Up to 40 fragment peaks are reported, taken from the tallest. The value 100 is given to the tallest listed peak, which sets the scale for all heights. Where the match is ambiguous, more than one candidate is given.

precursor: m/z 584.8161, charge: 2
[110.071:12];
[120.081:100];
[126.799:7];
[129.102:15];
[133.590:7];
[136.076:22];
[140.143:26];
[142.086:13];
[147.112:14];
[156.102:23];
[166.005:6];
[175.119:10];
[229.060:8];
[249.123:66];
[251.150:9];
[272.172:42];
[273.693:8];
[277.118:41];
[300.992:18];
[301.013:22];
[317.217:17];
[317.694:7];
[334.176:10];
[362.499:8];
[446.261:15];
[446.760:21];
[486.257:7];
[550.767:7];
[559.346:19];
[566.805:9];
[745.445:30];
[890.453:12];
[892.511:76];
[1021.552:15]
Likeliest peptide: FEFK(+58.01)IEGLK (0.75)
Fragment ions: 120.081 (imm(F)), 892.511 (y7), 249.123 (a2), 277.118 (b2), 745.445 (y6), 446.760 (y7++), 559.346 (y5), 317.217 (y3), 129.102 (y1-H2O), 446.261 (y4), 1021.552 (y8), 147.112 (y1), 334.176 (int. FK(+58.01)), 486.257 (int. K(+58.01)IEG)

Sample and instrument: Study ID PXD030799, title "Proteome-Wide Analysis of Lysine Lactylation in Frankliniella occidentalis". The sample analysed here came from Frankliniella sp. BIOUG14947-G11. Sample details: material: whole insect; extract: anti-lactyllysine immunoaffinity enrichment. Digestion: trypsin. MS2 spectra: HCD, acquired on Q Exactive HF.